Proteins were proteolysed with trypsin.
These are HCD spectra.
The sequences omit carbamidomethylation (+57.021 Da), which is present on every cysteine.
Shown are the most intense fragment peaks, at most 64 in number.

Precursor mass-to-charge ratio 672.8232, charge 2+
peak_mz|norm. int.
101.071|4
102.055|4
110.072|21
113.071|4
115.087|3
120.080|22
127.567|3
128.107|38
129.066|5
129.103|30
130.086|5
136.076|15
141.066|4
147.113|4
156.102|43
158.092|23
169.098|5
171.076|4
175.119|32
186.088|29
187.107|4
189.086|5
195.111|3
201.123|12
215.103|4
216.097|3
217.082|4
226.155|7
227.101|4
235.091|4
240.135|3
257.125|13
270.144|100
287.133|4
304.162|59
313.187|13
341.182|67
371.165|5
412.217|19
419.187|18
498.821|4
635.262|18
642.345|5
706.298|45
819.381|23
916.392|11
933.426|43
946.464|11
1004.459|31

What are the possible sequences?
(+42.01)-INAANIATDDER
ID confidence: 99%

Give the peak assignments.
270.144,b2
341.182,b3
304.162,y2
706.298,y6
933.426,y8
156.102,b1
128.107,a1
175.119,y1
1004.459,y9
186.088,int NA
819.381,y7
158.092,y1-NH3
412.217,b4
419.187,y3
635.262,y5
257.125,int NAA
313.187,a3
916.392,y8-NH3
371.165,int NAAN
189.086,int TD-CO
102.055,imm(E)
217.082,int TD
287.133,y2-NH3

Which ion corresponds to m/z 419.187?
The m/z 419.187 peak is y3, meaning the last 3 residues (DER), charge 1+.

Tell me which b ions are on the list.
b1, b2, b3 and b4.

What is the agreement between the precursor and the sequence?
Taking 672.8231 as the calculated m/z, the error equals +0.1 ppm.